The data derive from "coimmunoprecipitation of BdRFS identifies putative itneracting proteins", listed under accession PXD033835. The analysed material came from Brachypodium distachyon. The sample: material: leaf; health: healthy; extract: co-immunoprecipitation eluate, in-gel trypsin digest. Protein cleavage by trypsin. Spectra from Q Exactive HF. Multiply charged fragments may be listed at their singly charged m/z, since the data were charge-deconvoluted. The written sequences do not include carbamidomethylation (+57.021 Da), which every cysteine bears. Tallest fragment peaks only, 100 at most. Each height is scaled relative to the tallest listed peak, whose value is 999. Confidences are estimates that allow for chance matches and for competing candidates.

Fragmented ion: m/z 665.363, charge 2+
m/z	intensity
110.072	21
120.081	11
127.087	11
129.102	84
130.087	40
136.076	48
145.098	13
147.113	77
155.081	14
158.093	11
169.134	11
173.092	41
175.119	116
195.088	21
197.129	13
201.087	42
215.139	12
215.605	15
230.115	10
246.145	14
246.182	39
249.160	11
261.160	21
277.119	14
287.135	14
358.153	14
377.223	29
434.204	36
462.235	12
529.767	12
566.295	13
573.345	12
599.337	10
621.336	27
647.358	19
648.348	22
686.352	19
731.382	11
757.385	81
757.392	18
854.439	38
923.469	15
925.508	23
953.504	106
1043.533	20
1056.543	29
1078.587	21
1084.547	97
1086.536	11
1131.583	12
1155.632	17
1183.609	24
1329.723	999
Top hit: RAVETEAPVMVK
Confidence: 0.99
Formula: C57H100N16O18S
Theoretical neutral mass: 1328.7122 Da
Cleavages seen: 6 of 11
Species: Brachypodium distachyon
Precursor neutral mass: 1328.711 Da
Peak identities: [(129.102, "y1-H2O"), (130.087, "y1-NH3"), (147.113, "y1"), (246.182, "y2"), (377.223, "y3"), (573.345, "y5"), (686.352, "b6"), (757.385, "b7"), (854.439, "b8"), (925.508, "a9"), (953.504, "b9"), (1084.547, "b10"), (1183.609, "b11"), (1329.723, "precursor")]